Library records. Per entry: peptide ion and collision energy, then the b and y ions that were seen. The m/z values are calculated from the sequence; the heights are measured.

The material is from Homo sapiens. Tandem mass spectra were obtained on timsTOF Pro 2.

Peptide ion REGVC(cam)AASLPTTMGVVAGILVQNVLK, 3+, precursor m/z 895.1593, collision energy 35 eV
• 359.265 / 59 (y3)
• 473.308 / 35 (y4)
• 571.785 / 50 (b11^2+)
• 577.369 / 33 (y11^2+)
• 601.367 / 53 (y5)
• 622.309 / 42 (b12^2+)
• 673.309 / 32 (b6)
• 687.829 / 44 (b13^2+)
• 700.435 / 93 (y6)
• 716.340 / 54 (b14^2+)
• 744.346 / 30 (b7)
• 765.874 / 78 (b15^2+)
• 813.519 / 46 (y7)
• 815.408 / 78 (b16^2+)
• 831.378 / 26 (b8)
• 850.927 / 100 (b17^2+)
• 870.508 / 32 (y17^2+)
• 879.437 / 18 (b18^2+)
• 926.603 / 30 (y8)
• 935.979 / 16 (b19^2+)
• 944.462 / 27 (b9)
• 983.625 / 51 (y9)
• 992.521 / 40 (b20^2+)
• 1006.085 / 41 (y20^2+)
• 1042.056 / 34 (b21^2+)
• 1054.662 / 19 (y10)
• 1106.085 / 44 (b22^2+)
• 1142.562 / 27 (b11)
• 1153.730 / 49 (y11)
• 1243.610 / 19 (b12)
• 1309.820 / 28 (y13)
• 1440.861 / 11 (y14)
• 1530.740 / 36 (b15)
• 1629.809 / 18 (b16)

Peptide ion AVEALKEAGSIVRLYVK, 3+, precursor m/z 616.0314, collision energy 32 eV
• 300.155 / 100 (b3)
• 371.193 / 46 (b4)
• 409.245 / 31 (y3)
• 484.277 / 28 (b5)
• 522.329 / 32 (y4)
• 553.340 / 44 (y10^2+)
• 617.861 / 59 (y11^2+)
• 662.883 / 44 (b13^2+)
• 678.430 / 19 (y5)
• 681.909 / 68 (y12^2+)
• 719.425 / 36 (b14^2+)
• 738.451 / 64 (y13^2+)
• 741.414 / 22 (b7)
• 773.969 / 53 (y14^2+)
• 777.498 / 25 (y6)
• 800.956 / 57 (b15^2+)
• 812.451 / 23 (b8)
• 838.491 / 95 (y15^2+)
• 850.491 / 28 (b16^2+)
• 888.025 / 44 (y16^2+)
• 890.582 / 8 (y7)
• 977.614 / 4 (y8)
• 1034.636 / 30 (y9)
• 1105.673 / 22 (y10)
• 1234.715 / 42 (y11)
• 1362.810 / 9 (y12)

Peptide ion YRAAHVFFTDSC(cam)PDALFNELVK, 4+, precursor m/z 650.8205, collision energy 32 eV
• 320.172 / 36 (b2)
• 349.690 / 12 (b6^2+)
• 375.213 / 35 (y6^2+)
• 423.224 / 50 (b7^2+)
• 431.755 / 69 (y7^2+)
• 462.246 / 23 (b4)
• 488.308 / 39 (y4)
• 496.759 / 48 (b8^2+)
• 547.283 / 35 (b9^2+)
• 573.314 / 83 (y10^2+)
• 599.305 / 45 (b5)
• 602.351 / 28 (y5)
• 604.796 / 65 (b10^2+)
• 648.312 / 33 (b11^2+)
• 698.373 / 100 (b6)
• 728.327 / 47 (b12^2+)
• 749.419 / 37 (y6)
• 834.367 / 53 (b14^2+)
• 845.442 / 44 (b7)
• 862.503 / 38 (y7)
• 869.886 / 39 (b15^2+)
• 926.428 / 45 (b16^2+)
• 933.540 / 88 (y8)
• 992.510 / 34 (b8)
• 1048.567 / 35 (y9)
• 1121.505 / 33 (b19^2+)
• 1145.620 / 47 (y10)
• 1208.585 / 12 (b10)
• 1455.647 / 27 (b12)

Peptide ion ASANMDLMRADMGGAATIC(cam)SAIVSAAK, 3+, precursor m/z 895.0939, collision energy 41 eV
• 344.156 / 40 (b4)
• 376.219 / 56 (y4)
• 475.287 / 24 (y5)
• 495.728 / 49 (b9^2+)
• 510.281 / 60 (y10^2+)
• 560.805 / 52 (y11^2+)
• 588.372 / 30 (y6)
• 588.760 / 59 (b11^2+)
• 590.224 / 48 (b6)
• 654.281 / 61 (b12^2+)
• 659.409 / 41 (y7)
• 682.791 / 41 (b13^2+)
• 703.308 / 42 (b7)
• 711.302 / 100 (b14^2+)
• 746.441 / 66 (y8)
• 746.821 / 58 (b15^2+)
• 782.339 / 20 (b16^2+)
• 832.863 / 43 (b17^2+)
• 889.405 / 48 (b18^2+)
• 906.471 / 40 (y9)
• 969.420 / 55 (b19^2+)
• 990.987 / 23 (y20^2+)
• 1019.555 / 34 (y10)
• 1047.529 / 30 (y21^2+)
• 1105.042 / 61 (y22^2+)
• 1120.603 / 51 (y11)
• 1170.563 / 47 (y23^2+)
• 1176.514 / 18 (b11)
• 1191.640 / 28 (y12)
• 1262.677 / 22 (y13)
• 1307.554 / 46 (b12)
• 1376.720 / 34 (y15)
• 1563.671 / 39 (b16)
• 1664.719 / 28 (b17)

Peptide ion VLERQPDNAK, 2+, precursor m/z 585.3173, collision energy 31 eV
• 332.193 / 100 (y3)
• 544.273 / 77 (y5)
• 626.362 / 83 (b5)
• 828.432 / 64 (y7)
• 838.442 / 51 (b7)
• 952.485 / 47 (b8)
• 957.475 / 44 (y8)
• 1023.522 / 47 (b9)